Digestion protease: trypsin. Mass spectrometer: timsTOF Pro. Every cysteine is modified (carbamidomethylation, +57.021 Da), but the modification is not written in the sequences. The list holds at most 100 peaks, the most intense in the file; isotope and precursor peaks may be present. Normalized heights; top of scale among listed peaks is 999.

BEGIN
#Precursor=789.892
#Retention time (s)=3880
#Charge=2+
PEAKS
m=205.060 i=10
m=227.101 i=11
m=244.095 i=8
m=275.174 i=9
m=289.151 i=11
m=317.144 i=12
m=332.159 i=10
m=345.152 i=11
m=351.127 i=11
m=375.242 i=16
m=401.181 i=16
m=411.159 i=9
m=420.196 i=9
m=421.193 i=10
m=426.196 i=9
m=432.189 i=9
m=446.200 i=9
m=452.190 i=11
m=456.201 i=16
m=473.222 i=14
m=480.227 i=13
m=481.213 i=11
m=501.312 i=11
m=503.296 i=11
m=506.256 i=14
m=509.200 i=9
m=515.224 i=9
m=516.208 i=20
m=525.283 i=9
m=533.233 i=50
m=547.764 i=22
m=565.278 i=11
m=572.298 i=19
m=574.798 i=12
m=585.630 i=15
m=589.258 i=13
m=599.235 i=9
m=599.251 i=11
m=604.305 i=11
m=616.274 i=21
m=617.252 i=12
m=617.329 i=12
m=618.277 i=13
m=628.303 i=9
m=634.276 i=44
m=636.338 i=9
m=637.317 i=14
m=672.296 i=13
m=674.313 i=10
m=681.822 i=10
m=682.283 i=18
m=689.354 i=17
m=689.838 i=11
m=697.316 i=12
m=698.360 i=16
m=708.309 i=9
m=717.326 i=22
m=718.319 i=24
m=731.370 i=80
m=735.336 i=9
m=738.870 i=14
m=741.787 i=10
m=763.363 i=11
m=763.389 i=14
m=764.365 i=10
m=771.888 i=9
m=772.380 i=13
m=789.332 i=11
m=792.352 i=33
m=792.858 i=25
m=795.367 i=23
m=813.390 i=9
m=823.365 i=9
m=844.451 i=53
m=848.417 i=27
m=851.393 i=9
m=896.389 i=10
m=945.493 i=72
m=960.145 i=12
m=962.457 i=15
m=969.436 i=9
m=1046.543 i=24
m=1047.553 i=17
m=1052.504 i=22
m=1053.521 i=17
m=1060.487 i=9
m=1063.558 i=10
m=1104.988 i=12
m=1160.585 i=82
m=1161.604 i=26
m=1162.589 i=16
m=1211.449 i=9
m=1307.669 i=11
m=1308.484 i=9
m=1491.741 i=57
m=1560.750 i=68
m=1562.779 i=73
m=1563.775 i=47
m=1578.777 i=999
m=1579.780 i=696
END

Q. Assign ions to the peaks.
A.
mz,ion
275.17,y2
317.14,int(NTT)
332.16,int(PSF)
401.18,b4-H2O
446.20,int(PSFN)
515.22,b5-H2O
516.21,b5-NH3
533.23,b5
616.27,b6-H2O
617.25,b6-NH3
617.33,y5
634.28,b6
717.33,b7-H2O
731.37,y6
735.34,b7
844.45,y7
848.42,b8
945.49,y8
962.46,b9
1046.54,y9
1047.55,y9 M+1
1160.59,y10
1307.67,y11
1491.74,y13
1578.78,p
1579.78,p M+1

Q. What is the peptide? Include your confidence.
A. SPSFNTTLNDQVQK (0.99)

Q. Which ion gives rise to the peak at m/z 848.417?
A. The ion b8 gives the peak at m/z 848.417; it corresponds to the first 8 residues (SPSFNTTL), charge 1+.